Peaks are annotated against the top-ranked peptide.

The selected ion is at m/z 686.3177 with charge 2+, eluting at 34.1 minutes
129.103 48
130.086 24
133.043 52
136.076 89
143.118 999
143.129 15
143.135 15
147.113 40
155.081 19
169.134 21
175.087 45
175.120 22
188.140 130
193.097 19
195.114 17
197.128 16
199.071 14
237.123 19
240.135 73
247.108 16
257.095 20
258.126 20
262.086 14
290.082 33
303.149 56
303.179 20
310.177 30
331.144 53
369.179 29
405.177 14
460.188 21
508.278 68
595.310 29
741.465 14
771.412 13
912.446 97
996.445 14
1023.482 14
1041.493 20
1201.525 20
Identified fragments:
147.113,y1
310.177,y2
508.278,y4
595.310,y5
912.446,y8
1041.493,y9
1201.525,y10
331.144,b2
460.188,b3
129.103,y1-H2O
130.086,y1-NH3
1023.482,y9-H2O
143.118,a1
303.149,a2
155.081,internal PG
262.086,internal C[+57.0215]E-CO
290.082,internal C[+57.0215]E
405.177,internal PGYS
133.043,imm C(cam)
136.076,imm Y
Match: [+57.0215]-IC[+57.0215]EPGYSPTYK (0.90)
Modified residues: carbamidomethylation on the N-terminus and carbamidomethylation on C2
Formula: C61H90N14O20S
Monoisotopic mass: 1370.6177 Da
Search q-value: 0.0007
From protein: Cathepsin B (CTSB, P07858)
Protein positions: 210-220
Observed mass: 1370.621 Da
Order not fixed by the main ion series: P4-Y6, P8-T9

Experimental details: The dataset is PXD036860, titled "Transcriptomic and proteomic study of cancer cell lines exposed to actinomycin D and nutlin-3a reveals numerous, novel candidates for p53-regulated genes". The sample comes from Homo sapiens. The study searches for new candidate p53-regulated genes using cancer cell lines exposed to p53-activating agents. For proteomics, A549 cells were left untreated or treated with actinomycin D plus nutlin-3a, and both cell lysates and conditioned serum-free medium (secretome) were analysed by label-free LC-MS/MS in triplicate. The sample: strain: A549; time: 48 h; medium: DMEM + 10% FBS 24 h, then serum-free DMEM 24 h. Digestion: trypsin. Fragmentation was carried out by HCD, with Q Exactive as the instrument.